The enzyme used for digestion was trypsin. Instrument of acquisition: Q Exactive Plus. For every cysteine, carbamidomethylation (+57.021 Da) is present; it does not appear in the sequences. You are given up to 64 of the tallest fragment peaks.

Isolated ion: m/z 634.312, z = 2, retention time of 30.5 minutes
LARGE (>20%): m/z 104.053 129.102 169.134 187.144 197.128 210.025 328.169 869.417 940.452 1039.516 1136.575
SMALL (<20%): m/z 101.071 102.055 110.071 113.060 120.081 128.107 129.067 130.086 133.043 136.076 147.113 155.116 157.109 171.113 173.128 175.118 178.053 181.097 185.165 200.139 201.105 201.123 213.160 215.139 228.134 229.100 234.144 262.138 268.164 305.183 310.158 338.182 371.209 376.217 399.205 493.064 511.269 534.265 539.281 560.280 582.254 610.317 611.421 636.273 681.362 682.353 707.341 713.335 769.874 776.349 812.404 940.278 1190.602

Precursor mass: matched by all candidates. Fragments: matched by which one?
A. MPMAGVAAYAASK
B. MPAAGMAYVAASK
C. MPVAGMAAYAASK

C. Matches (b and y ions) = 10 for A, 7 for B and 15 for C.

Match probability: 99%
Assigned peaks: y1 (147.113), y2 (234.144), y3 (305.183), y4 (376.217), y5 (539.281), y6 (610.317), y7 (681.362), y8 (812.404), y9 (869.417), y10 (940.452), y11 (1039.516), y12 (1136.575), b2 (229.100), b3 (328.169), b4 (399.205), y1-H2O (129.102), y1-NH3 (130.086), y12-NH3++ (560.280), b3-H2O (310.158), a2 (201.105), a4 (371.209), internal-AG-CO (101.071), internal-AG (129.067), internal-PV-CO (169.134), internal-VA (171.113), internal-PV (197.128), internal-VAG (228.134), internal-PVA (268.164), Imm-M (104.053), Imm-Y (136.076)